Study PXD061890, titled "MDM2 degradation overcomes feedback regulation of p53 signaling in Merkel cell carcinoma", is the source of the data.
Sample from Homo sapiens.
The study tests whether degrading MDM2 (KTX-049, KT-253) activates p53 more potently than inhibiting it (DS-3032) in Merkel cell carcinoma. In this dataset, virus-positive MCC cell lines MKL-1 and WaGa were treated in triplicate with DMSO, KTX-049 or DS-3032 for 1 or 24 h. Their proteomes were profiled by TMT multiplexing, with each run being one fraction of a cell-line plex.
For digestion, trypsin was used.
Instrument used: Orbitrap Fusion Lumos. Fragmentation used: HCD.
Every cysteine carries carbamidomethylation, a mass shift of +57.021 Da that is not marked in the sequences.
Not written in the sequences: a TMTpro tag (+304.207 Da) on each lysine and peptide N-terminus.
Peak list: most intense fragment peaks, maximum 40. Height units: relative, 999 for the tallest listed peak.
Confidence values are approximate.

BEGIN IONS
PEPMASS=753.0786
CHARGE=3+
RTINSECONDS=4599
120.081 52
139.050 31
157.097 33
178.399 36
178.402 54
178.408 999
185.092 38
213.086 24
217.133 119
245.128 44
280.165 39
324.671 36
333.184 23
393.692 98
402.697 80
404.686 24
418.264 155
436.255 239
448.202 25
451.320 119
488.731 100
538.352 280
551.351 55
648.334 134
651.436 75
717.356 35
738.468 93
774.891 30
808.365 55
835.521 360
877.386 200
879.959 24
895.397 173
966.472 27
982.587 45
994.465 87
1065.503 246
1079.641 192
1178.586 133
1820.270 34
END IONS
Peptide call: MPDCSVALPFPSISK
Estimated probability: 99%
Molecular formula: C89[13C]14H167N19[15N]4O28S2 | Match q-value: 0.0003 | Species: Homo sapiens | Measured neutral mass: 2256.214 Da
Peaks accounted for: 451.320 [y1]; 538.352 [y2]; 651.436 [y3]; 738.468 [y4]; 835.521 [y5]; 418.264 [y5++]; 982.587 [y6]; 1079.641 [y7]; 436.255 [b1]; 648.334 [b3]; 808.365 [b4]; 895.397 [b5]; 994.465 [b6]; 1065.503 [b7]; 1178.586 [b8]; 877.386 [b5-H2O]; 966.472 [a6]; 157.097 [int. PS-CO]; 185.092 [int. PS]; 213.086 [int. PD]; 217.133 [int. PF-CO]; 245.128 [int. PF]; 120.081 [immonium F]